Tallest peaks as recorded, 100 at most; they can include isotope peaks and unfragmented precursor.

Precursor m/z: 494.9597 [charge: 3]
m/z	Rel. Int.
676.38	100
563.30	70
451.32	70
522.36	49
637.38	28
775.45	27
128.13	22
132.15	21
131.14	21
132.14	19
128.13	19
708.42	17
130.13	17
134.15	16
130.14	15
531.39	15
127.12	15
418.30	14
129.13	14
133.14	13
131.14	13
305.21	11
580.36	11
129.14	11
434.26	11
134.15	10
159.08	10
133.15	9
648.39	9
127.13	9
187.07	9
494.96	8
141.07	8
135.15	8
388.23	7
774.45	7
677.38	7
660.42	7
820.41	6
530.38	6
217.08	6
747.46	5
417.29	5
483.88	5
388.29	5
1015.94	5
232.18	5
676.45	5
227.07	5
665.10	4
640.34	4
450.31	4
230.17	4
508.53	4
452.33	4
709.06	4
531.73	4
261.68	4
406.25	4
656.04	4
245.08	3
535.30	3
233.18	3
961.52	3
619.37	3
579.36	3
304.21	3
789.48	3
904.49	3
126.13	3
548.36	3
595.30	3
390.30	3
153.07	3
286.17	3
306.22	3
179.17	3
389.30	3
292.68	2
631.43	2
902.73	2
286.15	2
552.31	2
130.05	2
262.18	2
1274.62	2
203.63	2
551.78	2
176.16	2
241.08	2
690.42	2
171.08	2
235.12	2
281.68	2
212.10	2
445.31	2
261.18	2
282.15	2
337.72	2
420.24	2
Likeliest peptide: [+304.2071]-EELVADAK[+304.2071] - high
Calculated monoisotopic mass: 1481.8587 Da
Intensity explained: 75%
Observed mass: 1481.857 Da
Order not shown by the fragments: none
Explained peaks: 126.13 reporter ion, 127.12 reporter ion, 127.13 reporter ion, 128.13 reporter ion, 128.13 reporter ion, 129.13 reporter ion, 129.14 reporter ion, 130.13 reporter ion, 130.14 reporter ion, 131.14 reporter ion, 131.14 reporter ion, 132.14 reporter ion, 132.15 reporter ion, 133.14 reporter ion, 133.15 reporter ion, 134.15 reporter ion, 134.15 reporter ion, 135.15 reporter ion, 159.08 int(AD-CO), 187.07 int(AD), 261.68 y2++, 262.18 y2++ M+1, 305.21 cleaved tag, 306.22 cleaved tag M+1, 434.26 b1, 451.32 y1, 452.33 y1 M+1, 494.96 prec+++, 522.36 y2, 535.30 a2, 563.30 b2, 619.37 y3-H2O, 637.38 y3, 648.39 a3, 676.38 b3, 677.38 b3 M+1, 690.42 y4-H2O, 708.42 y4, 747.46 a4, 775.45 b4, 789.48 y5-H2O, 961.52 b6

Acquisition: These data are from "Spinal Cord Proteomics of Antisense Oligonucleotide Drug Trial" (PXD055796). The material is from Homo sapiens. Digestion was done with trypsin. The instrument was Orbitrap Astral, and the fragmentation method was HCD.